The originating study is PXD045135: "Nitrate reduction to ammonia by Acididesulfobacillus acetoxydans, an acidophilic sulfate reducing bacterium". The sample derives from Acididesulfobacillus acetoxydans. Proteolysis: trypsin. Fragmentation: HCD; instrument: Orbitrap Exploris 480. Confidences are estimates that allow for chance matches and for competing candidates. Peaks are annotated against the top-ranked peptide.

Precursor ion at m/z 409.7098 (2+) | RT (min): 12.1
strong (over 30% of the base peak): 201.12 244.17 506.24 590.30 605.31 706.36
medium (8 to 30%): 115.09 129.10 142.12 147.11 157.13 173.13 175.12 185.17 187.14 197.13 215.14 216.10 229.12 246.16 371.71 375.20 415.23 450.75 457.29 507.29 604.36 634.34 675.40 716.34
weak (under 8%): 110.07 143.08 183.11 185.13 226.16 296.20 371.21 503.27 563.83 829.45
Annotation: y1 147.11; y2 244.17; y3 375.20; y4 503.27; y5 590.30; b2 229.12; y1-H2O 129.10; y2-H2O 226.16; a2 201.12
Suggested sequence: DLSQMPK - 0.99
Modifications: none | Molecular formula: C34H59N9O12S | Error: +5.7 ppm | Intensity explained: 33% | Protein match: UPF0182 protein DEACI_2539 (DEACI_2539, A0A8S0W8K1) | Protein's organism: Acididesulfobacillus acetoxydans | Order not shown by the fragments: D1-L2